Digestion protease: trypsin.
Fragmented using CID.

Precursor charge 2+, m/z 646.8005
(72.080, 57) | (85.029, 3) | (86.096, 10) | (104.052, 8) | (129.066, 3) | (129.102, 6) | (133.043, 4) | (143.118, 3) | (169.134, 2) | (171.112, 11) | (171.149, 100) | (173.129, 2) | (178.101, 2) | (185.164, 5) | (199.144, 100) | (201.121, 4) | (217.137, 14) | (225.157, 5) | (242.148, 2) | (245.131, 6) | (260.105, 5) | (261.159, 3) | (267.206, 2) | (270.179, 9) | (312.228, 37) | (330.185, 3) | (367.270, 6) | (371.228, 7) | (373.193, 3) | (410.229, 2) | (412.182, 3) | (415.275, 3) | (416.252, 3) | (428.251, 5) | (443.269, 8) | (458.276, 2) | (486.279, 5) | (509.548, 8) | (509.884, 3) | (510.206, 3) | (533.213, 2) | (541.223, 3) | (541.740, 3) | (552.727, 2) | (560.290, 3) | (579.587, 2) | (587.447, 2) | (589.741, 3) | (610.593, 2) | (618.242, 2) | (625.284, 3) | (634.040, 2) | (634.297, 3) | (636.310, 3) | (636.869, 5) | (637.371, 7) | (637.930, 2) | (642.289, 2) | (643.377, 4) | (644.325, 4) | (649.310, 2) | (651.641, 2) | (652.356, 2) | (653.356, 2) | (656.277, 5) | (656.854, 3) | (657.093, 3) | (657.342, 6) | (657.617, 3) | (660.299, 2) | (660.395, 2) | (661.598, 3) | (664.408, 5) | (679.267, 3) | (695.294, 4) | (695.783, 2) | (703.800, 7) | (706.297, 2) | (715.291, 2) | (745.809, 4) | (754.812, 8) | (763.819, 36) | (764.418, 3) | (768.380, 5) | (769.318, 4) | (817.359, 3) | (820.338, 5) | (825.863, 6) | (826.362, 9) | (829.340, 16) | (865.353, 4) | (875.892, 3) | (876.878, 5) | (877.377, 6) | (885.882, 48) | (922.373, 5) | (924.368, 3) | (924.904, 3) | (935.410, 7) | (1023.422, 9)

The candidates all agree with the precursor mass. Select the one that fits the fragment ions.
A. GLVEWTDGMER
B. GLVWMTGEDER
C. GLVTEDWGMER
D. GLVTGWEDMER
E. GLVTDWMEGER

Choose D, GLVTGWEDMER.

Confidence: 90%
Ion assignments:
- y5, 679.267
- y6, 865.353
- y7, 922.373
- y8, 1023.422
- b2, 171.112
- b3, 270.179
- b4, 371.228
- b5, 428.251
- a2, 143.118
- immonium V, 72.080
- immonium L/I, 86.096
- immonium M, 104.052